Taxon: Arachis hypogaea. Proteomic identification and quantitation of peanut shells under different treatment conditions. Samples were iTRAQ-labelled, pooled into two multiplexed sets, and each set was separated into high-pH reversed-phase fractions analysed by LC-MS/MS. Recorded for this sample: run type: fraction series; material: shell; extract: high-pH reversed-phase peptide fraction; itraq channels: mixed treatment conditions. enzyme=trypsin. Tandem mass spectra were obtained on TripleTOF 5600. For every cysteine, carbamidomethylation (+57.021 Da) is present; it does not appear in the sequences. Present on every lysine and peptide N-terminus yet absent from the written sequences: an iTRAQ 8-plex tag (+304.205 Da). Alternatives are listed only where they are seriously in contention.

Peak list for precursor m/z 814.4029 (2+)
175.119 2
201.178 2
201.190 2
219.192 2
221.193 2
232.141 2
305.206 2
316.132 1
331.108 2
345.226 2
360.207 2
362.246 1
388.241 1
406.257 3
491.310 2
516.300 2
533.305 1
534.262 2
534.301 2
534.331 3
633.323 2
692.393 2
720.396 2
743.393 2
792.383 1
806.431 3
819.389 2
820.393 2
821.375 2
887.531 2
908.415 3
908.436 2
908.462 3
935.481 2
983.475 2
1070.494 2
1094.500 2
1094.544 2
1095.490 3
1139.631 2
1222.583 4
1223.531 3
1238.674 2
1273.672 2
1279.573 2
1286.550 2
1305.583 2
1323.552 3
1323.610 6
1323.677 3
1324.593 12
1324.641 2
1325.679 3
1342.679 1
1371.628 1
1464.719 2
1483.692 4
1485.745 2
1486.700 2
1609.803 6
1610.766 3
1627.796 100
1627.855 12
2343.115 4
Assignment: TQWSQCSTIGR 0.90
Mods: only the fixed ones
Theoretical neutral mass: 1626.8091 Da
Precursor error: -11.0 ppm
Matched intensity: 10%
Measured neutral mass: 1626.791 Da
Order not shown by the fragments: S4-Q5, S7-T8
Peak identities:
175.119 2 y1
201.178 2 none
201.190 2 none
219.192 2 none
221.193 2 none
232.141 2 y2
305.206 2 none
316.132 1 none
331.108 2 none
345.226 2 y3
360.207 2 none
362.246 1 none
388.241 1 none
406.257 3 b1
491.310 2 none
516.300 2 b2-H2O
533.305 1 y5
534.262 2 none
534.301 2 none
534.331 3 none
633.323 2 none
692.393 2 a3
720.396 2 b3
743.393 2 none
792.383 1 none
806.431 3 none
819.389 2 none
820.393 2 none
821.375 2 none
887.531 2 none
908.415 3 y8
908.436 2 none
908.462 3 none
935.481 2 b5
983.475 2 none
1070.494 2 none
1094.500 2 y9
1094.544 2 none
1095.490 3 none
1139.631 2 none
1222.583 4 y10
1223.531 3 none
1238.674 2 none
1273.672 2 none
1279.573 2 none
1286.550 2 none
1305.583 2 none
1323.552 3 none
1323.610 6 none
1323.677 3 none
1324.593 12 none
1324.641 2 none
1325.679 3 none
1342.679 1 none
1371.628 1 none
1464.719 2 none
1483.692 4 none
1485.745 2 none
1486.700 2 none
1609.803 6 none
1610.766 3 none
1627.796 100 none
1627.855 12 none
2343.115 4 none